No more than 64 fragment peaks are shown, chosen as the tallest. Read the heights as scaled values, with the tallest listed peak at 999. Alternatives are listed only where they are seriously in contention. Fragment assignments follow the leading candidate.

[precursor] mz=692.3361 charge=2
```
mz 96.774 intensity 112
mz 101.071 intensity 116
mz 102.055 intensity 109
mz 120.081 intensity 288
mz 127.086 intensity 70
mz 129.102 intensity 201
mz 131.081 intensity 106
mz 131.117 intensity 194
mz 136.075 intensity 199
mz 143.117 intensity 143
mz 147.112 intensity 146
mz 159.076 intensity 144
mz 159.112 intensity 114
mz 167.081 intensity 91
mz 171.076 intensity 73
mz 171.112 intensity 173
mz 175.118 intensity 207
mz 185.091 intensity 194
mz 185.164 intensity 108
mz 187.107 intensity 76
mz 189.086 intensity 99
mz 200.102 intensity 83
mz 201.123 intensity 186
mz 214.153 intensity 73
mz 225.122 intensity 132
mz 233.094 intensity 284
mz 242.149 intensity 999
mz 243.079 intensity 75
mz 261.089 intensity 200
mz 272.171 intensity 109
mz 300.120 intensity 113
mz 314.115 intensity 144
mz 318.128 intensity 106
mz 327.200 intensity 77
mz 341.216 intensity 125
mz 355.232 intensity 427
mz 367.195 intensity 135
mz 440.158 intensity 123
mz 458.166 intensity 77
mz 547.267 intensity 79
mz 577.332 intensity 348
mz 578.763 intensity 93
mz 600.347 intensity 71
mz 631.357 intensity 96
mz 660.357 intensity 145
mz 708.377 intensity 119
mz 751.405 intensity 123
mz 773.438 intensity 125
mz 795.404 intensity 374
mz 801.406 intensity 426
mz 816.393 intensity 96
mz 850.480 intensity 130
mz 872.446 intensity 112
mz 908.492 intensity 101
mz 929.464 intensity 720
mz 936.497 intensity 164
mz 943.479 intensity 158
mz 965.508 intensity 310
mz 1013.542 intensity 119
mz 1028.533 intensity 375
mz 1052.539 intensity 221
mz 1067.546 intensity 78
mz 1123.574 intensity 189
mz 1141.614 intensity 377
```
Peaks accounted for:
795.404: y7
577.332: y5
965.508: y9
233.094: a2
1052.539: y10
129.102: y1-H2O
261.089: b2
136.075: immonium Y
1123.574: y11
147.112: y1
314.115: b3-H2O
367.195: y3
708.377: y6
102.055: a1
908.492: y8
458.166: b5-H2O
243.079: b2-H2O
Shortlist:
  EMASGLSMPIGYK - very strong, 99%
Formula: C60H98N14O19S2; Theoretical neutral mass: 1382.6574 Da; Precursor mass error: +0.2 ppm; Intensity explained: 28%; Cleavages seen: 9 of 12; Residues whose order the peaks leave open: E1-M2, P9-I10, G11-Y12
Probably co-isolated: LQLVGAPELEGTR/2 at m/z 691.88, with y1 175.118, b2 242.149, b3 355.232, y7 801.406, y8 872.446, y9 929.464, y10 1028.533, y11 1141.614

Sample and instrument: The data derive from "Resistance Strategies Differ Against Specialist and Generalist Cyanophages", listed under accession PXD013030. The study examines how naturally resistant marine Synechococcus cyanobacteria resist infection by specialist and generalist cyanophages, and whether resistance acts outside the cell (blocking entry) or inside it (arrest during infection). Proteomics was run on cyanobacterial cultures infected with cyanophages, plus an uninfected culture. Digestion was done with trypsin. Run on Q Exactive, fragmented with HCD.